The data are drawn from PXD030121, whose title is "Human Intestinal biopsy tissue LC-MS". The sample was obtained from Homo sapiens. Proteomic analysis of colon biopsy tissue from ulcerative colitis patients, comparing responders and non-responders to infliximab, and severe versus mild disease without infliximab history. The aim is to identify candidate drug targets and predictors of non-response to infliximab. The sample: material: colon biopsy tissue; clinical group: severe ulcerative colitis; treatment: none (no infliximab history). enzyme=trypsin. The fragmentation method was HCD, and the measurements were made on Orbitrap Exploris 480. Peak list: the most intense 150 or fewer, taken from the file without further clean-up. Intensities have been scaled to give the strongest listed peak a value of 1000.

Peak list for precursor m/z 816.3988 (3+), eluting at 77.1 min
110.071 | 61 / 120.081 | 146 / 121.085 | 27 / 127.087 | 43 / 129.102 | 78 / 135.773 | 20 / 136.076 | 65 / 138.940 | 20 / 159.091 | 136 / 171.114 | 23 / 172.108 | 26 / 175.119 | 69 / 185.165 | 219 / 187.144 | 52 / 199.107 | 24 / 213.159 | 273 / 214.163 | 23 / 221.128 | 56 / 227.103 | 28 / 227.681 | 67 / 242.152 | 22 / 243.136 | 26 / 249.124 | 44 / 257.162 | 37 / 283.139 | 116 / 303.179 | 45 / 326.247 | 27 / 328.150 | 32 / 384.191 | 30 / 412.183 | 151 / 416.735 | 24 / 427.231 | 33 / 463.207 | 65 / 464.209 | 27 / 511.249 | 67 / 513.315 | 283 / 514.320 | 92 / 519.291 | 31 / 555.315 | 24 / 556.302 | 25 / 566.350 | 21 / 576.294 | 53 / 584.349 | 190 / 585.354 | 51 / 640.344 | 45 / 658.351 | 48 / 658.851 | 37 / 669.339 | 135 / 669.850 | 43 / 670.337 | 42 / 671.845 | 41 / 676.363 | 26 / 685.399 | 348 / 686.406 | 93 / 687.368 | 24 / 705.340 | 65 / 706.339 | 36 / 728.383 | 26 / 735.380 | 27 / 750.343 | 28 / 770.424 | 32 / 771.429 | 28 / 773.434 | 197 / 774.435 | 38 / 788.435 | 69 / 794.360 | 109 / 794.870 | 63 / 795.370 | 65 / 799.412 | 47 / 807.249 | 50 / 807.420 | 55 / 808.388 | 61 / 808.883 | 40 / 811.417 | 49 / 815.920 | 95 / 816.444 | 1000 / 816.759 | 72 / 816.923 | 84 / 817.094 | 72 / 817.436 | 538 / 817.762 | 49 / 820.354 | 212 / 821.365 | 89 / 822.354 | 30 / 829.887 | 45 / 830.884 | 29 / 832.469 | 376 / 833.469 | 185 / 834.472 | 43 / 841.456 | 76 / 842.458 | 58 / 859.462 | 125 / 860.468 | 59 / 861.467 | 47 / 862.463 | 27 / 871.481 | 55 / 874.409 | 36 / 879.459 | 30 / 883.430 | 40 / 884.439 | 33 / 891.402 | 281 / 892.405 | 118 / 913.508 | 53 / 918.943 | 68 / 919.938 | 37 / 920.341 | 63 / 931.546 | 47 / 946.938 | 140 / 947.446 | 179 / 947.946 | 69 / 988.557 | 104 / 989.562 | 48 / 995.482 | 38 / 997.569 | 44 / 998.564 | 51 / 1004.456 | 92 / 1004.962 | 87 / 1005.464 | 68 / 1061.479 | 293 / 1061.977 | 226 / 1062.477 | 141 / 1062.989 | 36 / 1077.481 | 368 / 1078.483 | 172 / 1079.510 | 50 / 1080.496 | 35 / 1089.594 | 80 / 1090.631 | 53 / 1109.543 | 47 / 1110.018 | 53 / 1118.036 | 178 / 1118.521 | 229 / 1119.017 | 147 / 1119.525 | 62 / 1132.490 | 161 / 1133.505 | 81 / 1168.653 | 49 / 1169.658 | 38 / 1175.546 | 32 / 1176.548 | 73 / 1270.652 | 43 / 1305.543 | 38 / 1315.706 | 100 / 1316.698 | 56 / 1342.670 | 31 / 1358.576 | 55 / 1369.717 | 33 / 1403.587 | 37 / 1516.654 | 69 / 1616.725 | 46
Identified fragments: y1+ (175.119); y3+ (303.179); y5+ (513.315); y5++ (257.162); y6+ (584.349); y7+ (685.399); y8+ (832.469); y8++ (416.735); y9+ (931.546); y10+ (988.557); y11+ (1089.594); y13+ (1315.706); y13++ (658.351); y15++ (808.388); y18++ (946.938); y19++ (1004.456); y20++ (1061.479); y21++ (1118.036); b2+ (213.159); b3+ (326.247); b5+ (555.315); b9+ (995.482); b10+ (1132.490); b12+ (1358.576); b14+ (1516.654); a2+ (185.165); internal PE-CO (199.107); internal FT-CO (221.128); internal PE (227.103); internal LAG (242.152); internal FT (249.124); internal PET (328.150); imm. F (120.081); imm. Y (136.076); imm. F isotope (121.085); b2+ isotope (214.163); y5+ isotope (514.320); y6+ isotope (585.354); y13++ isotope (658.851); y7+ isotope (686.406); y15++ isotope (808.883); y8+ isotope (833.469); y8+ 2nd isotope (834.472); y18++ isotope (947.446); y18++ 2nd isotope (947.946); y10+ isotope (989.562); y19++ isotope (1004.962); y19++ 2nd isotope (1005.464); y20++ isotope (1061.977); y20++ 2nd isotope (1062.477)
Best hit: VLLNDGGYYDPETGVFTAPLAGR, carrying a sodium ion in place of a proton (+21.982 Da) at an undetermined site - 0.90
Protein's organism: Homo sapiens | Observed mass: 2446.175 Da